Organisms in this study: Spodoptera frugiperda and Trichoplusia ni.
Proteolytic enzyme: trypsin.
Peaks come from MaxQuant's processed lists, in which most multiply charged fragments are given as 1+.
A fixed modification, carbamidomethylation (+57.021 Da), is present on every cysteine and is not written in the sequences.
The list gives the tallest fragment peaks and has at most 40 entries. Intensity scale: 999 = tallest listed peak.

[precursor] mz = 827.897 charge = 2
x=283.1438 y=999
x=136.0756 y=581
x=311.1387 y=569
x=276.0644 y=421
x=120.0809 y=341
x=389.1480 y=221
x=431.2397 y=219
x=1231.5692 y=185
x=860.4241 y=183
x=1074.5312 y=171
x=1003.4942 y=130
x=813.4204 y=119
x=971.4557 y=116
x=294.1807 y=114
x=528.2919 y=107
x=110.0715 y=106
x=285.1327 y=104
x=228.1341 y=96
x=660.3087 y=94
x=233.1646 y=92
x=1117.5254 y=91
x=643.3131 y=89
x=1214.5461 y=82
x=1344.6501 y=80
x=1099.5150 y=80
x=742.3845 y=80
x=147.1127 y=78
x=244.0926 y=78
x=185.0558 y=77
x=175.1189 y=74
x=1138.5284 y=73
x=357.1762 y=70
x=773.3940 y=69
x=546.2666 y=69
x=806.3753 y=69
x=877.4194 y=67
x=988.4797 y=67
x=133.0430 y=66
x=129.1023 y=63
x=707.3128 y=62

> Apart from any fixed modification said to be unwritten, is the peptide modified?
No modification to report.

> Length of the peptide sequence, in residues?
It has 13 residues.

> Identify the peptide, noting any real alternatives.
YFINEQSLNDHFK
P(correct): 0.99
Lower-ranked matches: none

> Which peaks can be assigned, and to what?
147.1127 y1; 294.1807 y2; 431.2397 y3; 546.2666 y4; 660.3087 y5; 773.3940 y6; 860.4241 y7; 988.4797 y8; 1117.5254 y9; 1231.5692 y10; 1344.6501 y11; 311.1387 b2; 129.1023 y1-H2O; 971.4557 y8-NH3; 1099.5150 y9-H2O; 1214.5461 y10-NH3; 283.1438 a2; 228.1341 internal IN; 244.0926 internal NE; 285.1327 internal HF; 357.1762 internal INE; 110.0715 H immonium; 120.0809 F immonium; 136.0756 Y immonium

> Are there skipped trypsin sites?
No site was missed.

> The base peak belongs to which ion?
The annotation at m/z 283.1438 is a2, which stands for the first 2 residues (YF), charge 1+, minus CO.